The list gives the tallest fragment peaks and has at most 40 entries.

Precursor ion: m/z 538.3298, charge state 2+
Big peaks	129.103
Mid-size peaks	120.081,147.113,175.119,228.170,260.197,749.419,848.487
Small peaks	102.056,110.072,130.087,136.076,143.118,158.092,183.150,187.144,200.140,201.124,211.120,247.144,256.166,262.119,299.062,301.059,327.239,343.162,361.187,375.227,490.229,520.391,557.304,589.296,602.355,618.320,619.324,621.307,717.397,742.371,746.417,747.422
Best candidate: VKVFNIDLK, firm, 99%
Molecular formula: C51H86N12O13 | Calculated monoisotopic mass: 1074.6437 Da | Error: +1.2 ppm | Matched intensity: 66% | Bond coverage: 6 of 8 | Organism: Homo sapiens | Neutral mass: 1074.645 Da | Order not shown by the fragments: V1-K2, N5-I6
Matched peaks: imm. F 120.081 | y(1)-H2O 129.103 | y(1)-NH3 130.087 | y(1) 147.113 | b(2) 228.170 | y(2) 260.197 | b(3) 327.239 | internal NID 343.162 | internal VFN 361.187 | y(3) 375.227 | internal FNID 490.229 | y(5) 602.355 | y(6) 749.419 | y(7) 848.487

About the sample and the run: Material from Homo sapiens was analysed. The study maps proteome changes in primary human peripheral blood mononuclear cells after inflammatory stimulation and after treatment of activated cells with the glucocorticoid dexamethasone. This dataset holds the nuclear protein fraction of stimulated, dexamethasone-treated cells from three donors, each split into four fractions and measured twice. Digest: trypsin. Fragmentation was done with HCD.